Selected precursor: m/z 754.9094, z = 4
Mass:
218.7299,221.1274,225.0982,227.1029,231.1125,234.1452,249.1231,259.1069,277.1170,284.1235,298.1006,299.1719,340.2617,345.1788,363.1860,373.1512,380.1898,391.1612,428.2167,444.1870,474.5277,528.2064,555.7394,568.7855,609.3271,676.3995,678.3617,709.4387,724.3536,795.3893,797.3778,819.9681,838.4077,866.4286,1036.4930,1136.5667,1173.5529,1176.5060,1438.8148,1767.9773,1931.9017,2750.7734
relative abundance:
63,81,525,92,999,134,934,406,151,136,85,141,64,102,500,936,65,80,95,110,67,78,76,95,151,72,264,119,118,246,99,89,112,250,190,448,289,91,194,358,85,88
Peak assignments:
709.4387 → y6
676.3995 → y11²⁺
1438.8148 → y12 +S
819.9681 → y14²⁺ +SL
1767.9773 → y15 +E
299.1719 → b2 +[+57.0215]-LQ
428.2167 → b3 +E
678.3617 → b5 +LH
1136.5667 → b10
568.7855 → b10²⁺
724.3536 → b13-H2O²⁺
Best match: [+57.0215]-LQELHLSSNGLESLSPEFLRPVPQLR
Probability: 35%
Other candidates: anything else (prob. 65%)

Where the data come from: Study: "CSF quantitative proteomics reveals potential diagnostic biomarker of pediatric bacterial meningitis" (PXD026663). The sample was sourced from Homo sapiens. Sample conditions: material: cerebrospinal fluid. Peptides were generated by digestion with trypsin. For these measurements the instrument was Q Exactive. These are deconvoluted peaks, so an ion of higher charge, the precursor included, can appear at its 1+ m/z.